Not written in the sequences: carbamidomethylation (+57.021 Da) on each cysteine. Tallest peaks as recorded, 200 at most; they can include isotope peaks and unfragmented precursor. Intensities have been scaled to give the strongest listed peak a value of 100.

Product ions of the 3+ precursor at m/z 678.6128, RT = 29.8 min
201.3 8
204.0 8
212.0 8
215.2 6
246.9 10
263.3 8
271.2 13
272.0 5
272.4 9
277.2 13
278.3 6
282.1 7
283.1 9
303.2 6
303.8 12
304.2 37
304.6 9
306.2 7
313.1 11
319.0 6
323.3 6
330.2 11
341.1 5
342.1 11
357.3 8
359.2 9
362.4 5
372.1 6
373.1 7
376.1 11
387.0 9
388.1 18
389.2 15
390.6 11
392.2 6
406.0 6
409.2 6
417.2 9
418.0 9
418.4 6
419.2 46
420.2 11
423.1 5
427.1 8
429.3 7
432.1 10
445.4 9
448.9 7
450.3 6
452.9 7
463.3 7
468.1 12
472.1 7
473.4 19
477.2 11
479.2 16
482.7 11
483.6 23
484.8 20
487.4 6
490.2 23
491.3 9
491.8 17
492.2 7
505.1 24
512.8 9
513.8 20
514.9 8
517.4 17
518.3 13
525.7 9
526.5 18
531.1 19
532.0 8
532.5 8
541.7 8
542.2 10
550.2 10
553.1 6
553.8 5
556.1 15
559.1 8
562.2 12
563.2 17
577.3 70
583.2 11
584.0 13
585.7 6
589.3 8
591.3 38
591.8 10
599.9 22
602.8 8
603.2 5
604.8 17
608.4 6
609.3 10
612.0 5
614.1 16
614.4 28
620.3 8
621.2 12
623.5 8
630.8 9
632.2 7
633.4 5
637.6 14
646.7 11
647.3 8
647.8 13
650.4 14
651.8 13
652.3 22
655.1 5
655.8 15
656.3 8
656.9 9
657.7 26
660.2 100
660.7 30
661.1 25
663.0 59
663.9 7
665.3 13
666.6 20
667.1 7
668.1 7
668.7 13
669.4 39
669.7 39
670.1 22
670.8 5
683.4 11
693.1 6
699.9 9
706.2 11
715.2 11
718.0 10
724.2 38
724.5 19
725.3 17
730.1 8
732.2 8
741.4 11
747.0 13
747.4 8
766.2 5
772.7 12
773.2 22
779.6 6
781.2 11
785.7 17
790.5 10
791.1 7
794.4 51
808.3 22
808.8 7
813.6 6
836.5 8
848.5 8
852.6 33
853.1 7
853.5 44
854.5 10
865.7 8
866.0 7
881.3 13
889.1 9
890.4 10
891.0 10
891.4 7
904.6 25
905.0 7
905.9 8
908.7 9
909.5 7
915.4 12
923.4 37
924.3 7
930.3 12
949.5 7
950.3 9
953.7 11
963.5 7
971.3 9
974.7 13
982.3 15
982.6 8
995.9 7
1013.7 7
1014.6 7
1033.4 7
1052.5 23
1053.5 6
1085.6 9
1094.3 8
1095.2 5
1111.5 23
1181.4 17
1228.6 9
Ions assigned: 304.2 -> y2, 419.2 -> y3, 490.2 -> y4, 577.3 -> y5, 724.2 -> y6, 853.5 -> y7, 1111.5 -> y9, 794.4 -> b8, 923.4 -> b9, 1052.5 -> b10, 1181.4 -> b11, 591.3 -> b11++, 655.8 -> b12++, 808.3 -> b15++, 282.1 -> b3-NH3, 271.2 -> a3, 420.2 -> y3 iso1, 491.3 -> y4 iso1, 854.5 -> y7 iso1, 924.3 -> b9 iso1, 1053.5 -> b10 iso1
Putative peptide: IANHSAAEEEEEM(+15.99)SADER (very high, 99%)
Formula: C79H124N24O37S | Monoisotopic mass: 2032.8280 Da | Mass error: -5.6 ppm | Share of listed intensity explained: 21% | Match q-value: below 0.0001 | Measured neutral mass: 2032.817 Da | Order not shown by the fragments: I1-E8, E17-R18

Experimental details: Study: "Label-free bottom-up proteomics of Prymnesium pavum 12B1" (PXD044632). Sample species: Prymnesium parvum. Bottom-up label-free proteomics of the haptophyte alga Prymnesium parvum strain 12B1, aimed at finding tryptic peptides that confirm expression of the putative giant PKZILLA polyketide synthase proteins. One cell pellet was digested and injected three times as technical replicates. Sample details: strain: 12B1; material: lyophilized cell pellet; extract: tryptic peptides (urea/SDS lysate). Protease for the digest: trypsin. Fragmentation: CID; instrument: Orbitrap Fusion. The fragment scans are low resolution (about ±0.5 m/z).